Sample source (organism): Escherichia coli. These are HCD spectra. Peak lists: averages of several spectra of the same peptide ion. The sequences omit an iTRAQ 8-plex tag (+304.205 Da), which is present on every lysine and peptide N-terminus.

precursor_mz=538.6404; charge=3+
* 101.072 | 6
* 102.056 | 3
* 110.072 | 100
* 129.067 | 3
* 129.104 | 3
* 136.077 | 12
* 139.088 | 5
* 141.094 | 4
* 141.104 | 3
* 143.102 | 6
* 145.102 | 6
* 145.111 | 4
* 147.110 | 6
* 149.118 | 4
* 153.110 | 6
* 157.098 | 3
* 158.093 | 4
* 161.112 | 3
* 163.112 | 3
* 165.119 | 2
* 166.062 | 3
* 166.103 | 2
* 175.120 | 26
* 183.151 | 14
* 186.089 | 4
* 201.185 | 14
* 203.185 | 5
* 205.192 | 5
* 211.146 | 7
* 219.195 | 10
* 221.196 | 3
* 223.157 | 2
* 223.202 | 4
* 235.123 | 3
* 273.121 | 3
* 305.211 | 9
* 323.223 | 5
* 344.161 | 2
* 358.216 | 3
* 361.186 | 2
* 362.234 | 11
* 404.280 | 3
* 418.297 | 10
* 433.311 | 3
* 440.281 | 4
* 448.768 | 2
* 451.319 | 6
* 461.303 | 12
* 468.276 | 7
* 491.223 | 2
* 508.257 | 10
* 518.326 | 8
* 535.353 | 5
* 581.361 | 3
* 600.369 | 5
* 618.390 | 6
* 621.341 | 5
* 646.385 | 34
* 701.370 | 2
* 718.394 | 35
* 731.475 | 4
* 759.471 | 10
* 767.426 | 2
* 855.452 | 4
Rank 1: GVGQIHPIFADR (confidence 0.99)
Modifications: only the fixed ones
Chemical formula: C66[13C]7H116N21[15N]O19
Theoretical neutral mass: 1612.8992 Da
Share of listed intensity explained: 67%
Backbone bonds with an ion: 10 of 11
Protein: 4-aminobutyrate aminotransferase GabT (gabT, P22256)
Position in protein: 18-29
Species: Escherichia coli
Residues whose order the peaks leave open: A10-D11
Fragment ions: Imm-Q (101.072); Imm-H (110.072); int VG-CO (129.104); int VG (157.098); y1-NH3 (158.093); y1 (175.120); int PI-CO (183.151); int GQ (186.089); int PI (211.146); int HP (235.123); y2-NH3 (273.121); cleaved tag (305.211); y3-NH3 (344.161); int PIF (358.216); y3 (361.186); b1 (362.234); a2 (433.311); b6^2+ (448.768); b2 (461.303); y4-NH3 (491.223); y4 (508.257); b3 (518.326); a4 (618.390); y5 (621.341); b4 (646.385); y6-NH3 (701.370); y6 (718.394); a5 (731.475); b5 (759.471); y7 (855.452)